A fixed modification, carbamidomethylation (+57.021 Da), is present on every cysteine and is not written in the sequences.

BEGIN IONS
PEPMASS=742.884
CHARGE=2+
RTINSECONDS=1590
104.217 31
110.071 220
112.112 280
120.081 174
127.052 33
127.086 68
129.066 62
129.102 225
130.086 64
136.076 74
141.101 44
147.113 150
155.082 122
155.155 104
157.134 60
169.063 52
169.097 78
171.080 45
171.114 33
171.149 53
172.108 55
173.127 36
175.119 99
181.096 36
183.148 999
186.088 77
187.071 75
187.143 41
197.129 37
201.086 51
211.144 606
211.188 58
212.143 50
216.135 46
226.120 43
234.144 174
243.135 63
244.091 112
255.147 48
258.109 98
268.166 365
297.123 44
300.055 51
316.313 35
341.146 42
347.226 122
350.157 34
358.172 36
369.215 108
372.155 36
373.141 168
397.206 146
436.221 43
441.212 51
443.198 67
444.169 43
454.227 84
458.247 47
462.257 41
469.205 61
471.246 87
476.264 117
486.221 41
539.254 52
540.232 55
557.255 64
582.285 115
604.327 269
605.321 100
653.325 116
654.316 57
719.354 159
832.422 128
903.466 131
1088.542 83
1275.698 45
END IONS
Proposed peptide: [Delta:H(2)C(2)]-LAGEGQAIDGAELSK
Conf.: highly likely
Modified residues: an acetaldehyde adduct on the N-terminus
Theoretical neutral mass: 1483.7518 Da
Bond coverage: 12 of 14
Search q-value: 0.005
From protein: WD repeat-containing protein 37 (Wdr37, Q8CBE3)
Residues whose order the peaks leave open: L1-A2, G10-A11
Ions assigned:
ion	m/z
y1 +K	147.113
y2 +S	234.144
y3 +L	347.226
y4 +E	476.264
y6 +GA	604.327
y7 +D	719.354
y9 +AI	903.466
y11 +GQ	1088.542
b2 +[Delta:H(2)C(2)]-LA	211.144
b3 +G	268.166
b4 +E	397.206
b5 +G	454.227
b6 +Q	582.285
b7 +A	653.325
y1-18	129.102
y1-17	130.086
y2-18	216.135
b5-18	436.221
a1	112.112
a2	183.148
int. AG	129.066
int. GQ	186.088
int. GE	187.071
int. AE	201.086
int. GEG	244.091
int. AGE	258.109

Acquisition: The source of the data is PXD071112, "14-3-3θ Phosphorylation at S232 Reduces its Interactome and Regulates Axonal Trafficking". Sample organism: Mus musculus. Conditions of this sample: material: cerebral cortex; genotype: 14-3-3θ S232A knock-in; sex: male; time: 3 months of age; extract: anti-14-3-3θ immunoprecipitation. Proteins were digested with trypsin. Mass spectrometer: LTQ Orbitrap Velos. Fragmentation method: HCD.